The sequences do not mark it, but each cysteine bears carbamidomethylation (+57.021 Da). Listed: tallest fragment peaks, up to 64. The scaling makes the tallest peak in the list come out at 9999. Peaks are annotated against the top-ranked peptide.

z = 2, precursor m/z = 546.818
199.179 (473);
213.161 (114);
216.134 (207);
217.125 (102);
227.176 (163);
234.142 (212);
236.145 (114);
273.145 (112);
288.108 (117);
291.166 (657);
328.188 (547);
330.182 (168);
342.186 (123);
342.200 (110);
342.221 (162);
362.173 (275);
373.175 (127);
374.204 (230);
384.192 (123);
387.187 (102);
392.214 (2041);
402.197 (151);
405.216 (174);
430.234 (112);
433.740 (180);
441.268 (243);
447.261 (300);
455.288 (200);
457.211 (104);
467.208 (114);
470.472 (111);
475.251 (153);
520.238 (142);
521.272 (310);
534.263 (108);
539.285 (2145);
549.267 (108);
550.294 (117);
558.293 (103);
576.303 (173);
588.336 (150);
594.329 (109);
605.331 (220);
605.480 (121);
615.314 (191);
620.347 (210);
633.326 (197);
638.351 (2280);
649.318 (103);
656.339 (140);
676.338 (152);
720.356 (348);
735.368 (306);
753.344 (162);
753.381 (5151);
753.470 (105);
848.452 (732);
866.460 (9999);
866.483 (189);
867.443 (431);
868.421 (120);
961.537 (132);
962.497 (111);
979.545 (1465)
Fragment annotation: 234.142 y2 +SK | 291.166 y3 +G | 392.214 y4 +T | 539.285 y5 +F | 638.351 y6 +V | 753.381 y7 +D | 866.460 y8 +L | 433.740 y8++ | 979.545 y9 +I | 227.176 b2 +LI | 455.288 b4 +LD | 216.134 y2-H2O | 374.204 y4-H2O | 521.272 y5-H2O | 620.347 y6-H2O | 735.368 y7-H2O | 848.452 y8-H2O | 961.537 y9-H2O | 199.179 a2 | 328.188 int LDV | 342.200 int ILD | 362.173 int DVF | 405.216 int VFTG | 441.268 int ILDV
Candidates:
#1 LILDVFTGSK (prob. 99%)
Mods: none | Molecular formula: C51H85N11O15 | Calculated monoisotopic mass: 1091.6227 Da | Backbone bonds with an ion: 8 of 9 | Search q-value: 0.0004 | Measured neutral mass: 1091.621 Da

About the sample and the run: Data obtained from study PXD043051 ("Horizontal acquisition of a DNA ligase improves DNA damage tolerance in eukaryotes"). The sample originates from Adineta vaga. Experimental condition: material: whole animal soluble protein extract. Digestion was done with trypsin. The instrument was timsTOF Pro.